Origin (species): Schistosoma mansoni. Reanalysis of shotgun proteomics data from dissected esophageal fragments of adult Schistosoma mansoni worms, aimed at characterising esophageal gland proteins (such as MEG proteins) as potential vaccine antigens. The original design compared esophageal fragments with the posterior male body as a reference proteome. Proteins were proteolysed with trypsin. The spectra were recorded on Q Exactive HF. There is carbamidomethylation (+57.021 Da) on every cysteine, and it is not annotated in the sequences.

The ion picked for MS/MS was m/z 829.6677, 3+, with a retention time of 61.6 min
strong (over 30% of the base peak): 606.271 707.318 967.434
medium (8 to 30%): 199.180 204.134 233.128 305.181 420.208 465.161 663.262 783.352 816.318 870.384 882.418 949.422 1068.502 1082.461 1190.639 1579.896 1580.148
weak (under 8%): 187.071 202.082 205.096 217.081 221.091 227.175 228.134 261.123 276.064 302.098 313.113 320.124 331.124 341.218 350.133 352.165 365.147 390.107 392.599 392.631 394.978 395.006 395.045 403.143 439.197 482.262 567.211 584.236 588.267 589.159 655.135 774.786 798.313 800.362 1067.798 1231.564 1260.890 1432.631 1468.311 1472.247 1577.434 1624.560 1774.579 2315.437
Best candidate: YGEDFGFVSENCDPYTGEDTGK
Probability: 99%
PTMs: only the fixed ones
Formula: C107H147N25O42S
Calculated mass: 2485.9856 Da
Error: -1.7 ppm
Intensity explained: 64%
Cleavages seen: 12 of 21
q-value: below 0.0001
Organism: Schistosoma mansoni
Measured neutral mass: 2485.981 Da
Marked peaks: 187.071 internal GE, 204.134 y2, 205.096 internal FG, 217.081 internal SE, 221.091 b2, 233.128 internal PY-CO, 261.123 internal PY, 276.064 internal CD, 302.098 internal GED, 305.181 y3, 313.113 internal SEN-H2O, 320.124 internal DFG, 331.124 internal SEN, 350.133 b3, 352.165 internal FGF, 390.107 internal NCD, 403.143 internal TGED, 420.208 y4, 465.161 b4, 588.267 y6-H2O, 606.271 y6, 663.262 internal PYTGED, 707.318 y7, 798.313 b7-H2O, 816.318 b7, 870.384 y8, 949.422 y9-H2O, 967.434 y9, 1082.461 y10
Another precursor seems to contribute: ILNSYWVGEDSTFK (2+), giving 227.175 b2, 341.218 b3, 482.262 y4, 783.352 y7, 882.418 y8, 1068.502 y9, 1231.564 y10, 1432.631 y12